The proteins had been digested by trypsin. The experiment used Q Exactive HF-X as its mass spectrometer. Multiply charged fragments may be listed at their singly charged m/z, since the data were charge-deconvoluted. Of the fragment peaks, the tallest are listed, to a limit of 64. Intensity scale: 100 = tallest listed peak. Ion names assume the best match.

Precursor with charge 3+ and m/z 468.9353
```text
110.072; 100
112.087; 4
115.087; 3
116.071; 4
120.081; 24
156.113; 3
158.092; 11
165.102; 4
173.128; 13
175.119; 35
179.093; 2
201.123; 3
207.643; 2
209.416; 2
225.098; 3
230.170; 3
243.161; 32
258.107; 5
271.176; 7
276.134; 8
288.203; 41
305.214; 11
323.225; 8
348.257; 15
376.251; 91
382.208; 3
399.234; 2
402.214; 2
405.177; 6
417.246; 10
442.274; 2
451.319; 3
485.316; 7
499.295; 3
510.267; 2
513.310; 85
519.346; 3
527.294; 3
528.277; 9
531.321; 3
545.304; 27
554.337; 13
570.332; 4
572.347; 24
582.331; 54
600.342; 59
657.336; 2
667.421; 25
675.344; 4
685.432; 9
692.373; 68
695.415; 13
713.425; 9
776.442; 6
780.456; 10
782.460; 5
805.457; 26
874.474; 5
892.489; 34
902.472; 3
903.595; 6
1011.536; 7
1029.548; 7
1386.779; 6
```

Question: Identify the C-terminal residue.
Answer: Arginine, written R.

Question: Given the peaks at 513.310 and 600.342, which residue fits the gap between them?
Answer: A gap of 87.032 fits serine (S), residue mass 87.032.

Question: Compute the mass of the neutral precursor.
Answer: It is 1403.784 Da, since (m/z − 1.00728) × 3 gives that value.

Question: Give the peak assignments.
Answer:
y1 175.119
y2 288.203
y3 417.246
y4 545.304
y5 692.373
y6 805.457
y7 892.489
y8 1029.548
b1 376.251
b2 513.310
b3 600.342
b4 713.425
y1-17 158.092
y2-17 271.176
y3-18 399.234
y4-18 527.294
y4-17 528.277
y5-17 675.344
y7-18 874.474
y8-18 1011.536
b3-18 582.331
b4-18 695.415
a1 348.257
a2 485.316
a3 572.347
a4 685.432
int SL-28 173.128
int SL 201.123
int HS 225.098
int QE 258.107
int FQ 276.134
int FQE 405.177
imm. H 110.072
imm. R-17 112.087
imm. F 120.081
intact tag 305.214

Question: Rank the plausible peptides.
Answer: [TMTpro]-AHSLFQELR
Estimated confidence: 99%

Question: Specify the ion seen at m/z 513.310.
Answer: m/z 513.310 is assigned as b2, that is, the first 2 residues (AH), charge 1+.

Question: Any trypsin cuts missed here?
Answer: None present.

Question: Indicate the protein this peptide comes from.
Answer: NEDD8 ultimate buster 1 (NUB1, A0A9F2QUX5), residues 388 to 396.

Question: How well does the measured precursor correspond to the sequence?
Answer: The error is -0.4 ppm relative to the theoretical m/z of 468.9355.